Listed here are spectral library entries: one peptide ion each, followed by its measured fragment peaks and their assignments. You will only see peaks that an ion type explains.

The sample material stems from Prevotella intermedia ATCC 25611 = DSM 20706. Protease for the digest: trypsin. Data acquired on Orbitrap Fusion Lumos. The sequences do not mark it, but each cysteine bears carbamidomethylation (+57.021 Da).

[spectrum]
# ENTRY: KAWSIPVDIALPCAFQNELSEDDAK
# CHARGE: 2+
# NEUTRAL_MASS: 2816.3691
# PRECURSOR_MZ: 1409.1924
│ n │ mass/charge │ Relative intensity │ Ion │
│ 1 │ 1920.899 │ 7.2 │ y17 │
│ 2 │ 1807.820 │ 11.0 │ y16 │
│ 3 │ 1736.776 │ 12.4 │ y15 │
│ 4 │ 1623.692 │ 100.0 │ y14 │
│ 5 │ 1606.677 │ 14.8 │ y14-17 │
│ 6 │ 1605.683 │ 8.9 │ y14-18 │
│ 7 │ 1526.641 │ 5.0 │ y13 │
│ 8 │ 1366.610 │ 8.9 │ y12 │
│ 9 │ 1295.573 │ 16.1 │ y11 │
│ 10 │ 1194.688 │ 25.2 │ b11 │
│ 11 │ 1176.675 │ 7.2 │ b11-18 │
│ 12 │ 1148.506 │ 8.7 │ y10 │
│ 13 │ 1131.486 │ 8.5 │ y10-17 │
│ 14 │ 1081.605 │ 13.8 │ b10 │
│ 15 │ 1063.595 │ 6.7 │ b10-18 │
│ 16 │ 1020.446 │ 20.4 │ y9 │
│ 17 │ 1010.569 │ 11.0 │ b9 │
│ 18 │ 992.562 │ 5.5 │ b9-18 │
│ 19 │ 906.404 │ 10.9 │ y8 │
│ 20 │ 897.482 │ 17.5 │ b8 │
│ 21 │ 782.455 │ 5.7 │ b7 │
│ 22 │ 777.363 │ 14.1 │ y7 │
│ 23 │ 718.297 │ 8.0 │ int PCAFQN │
│ 24 │ 664.279 │ 20.9 │ y6 │
│ 25 │ 609.361 │ 16.7 │ int PVDIAL │
│ 26 │ 604.255 │ 8.1 │ int PCAFQ │
│ 27 │ 586.335 │ 97.8 │ b5 │
│ 28 │ 577.248 │ 8.7 │ y5 │
│ 29 │ 568.324 │ 62.1 │ b5-18 │
│ 30 │ 558.339 │ 39.1 │ a5 │
│ 31 │ 496.276 │ 21.3 │ int PVDIA │
│ 32 │ 473.250 │ 15.0 │ b4 │
│ 33 │ 455.240 │ 12.2 │ b4-18 │
│ 34 │ 448.203 │ 10.7 │ y4 │
│ 35 │ 425.240 │ 10.4 │ int IPVD │
│ 36 │ 397.244 │ 6.3 │ int SIPV │
│ 37 │ 387.203 │ 6.8 │ int WSI │
│ 38 │ 386.218 │ 22.0 │ b3 │
│ 39 │ 369.192 │ 14.4 │ b3-17 │
│ 40 │ 368.208 │ 5.4 │ b3-18 │
│ 41 │ 345.155 │ 5.8 │ int AWS │
│ 42 │ 333.177 │ 8.1 │ y3 │
│ 43 │ 329.128 │ 7.0 │ int PCA │
│ 44 │ 327.145 │ 9.1 │ int AWS-18 │
│ 45 │ 312.155 │ 19.3 │ int PVD │
│ 46 │ 258.124 │ 4.8 │ int AW │
│ 47 │ 218.149 │ 9.0 │ y2 │
│ 48 │ 200.139 │ 6.9 │ b2 │
│ 49 │ 159.091 │ 5.9 │ W immonium │
│ 50 │ 129.102 │ 9.1 │ y1-18 │
P(correct): 0.99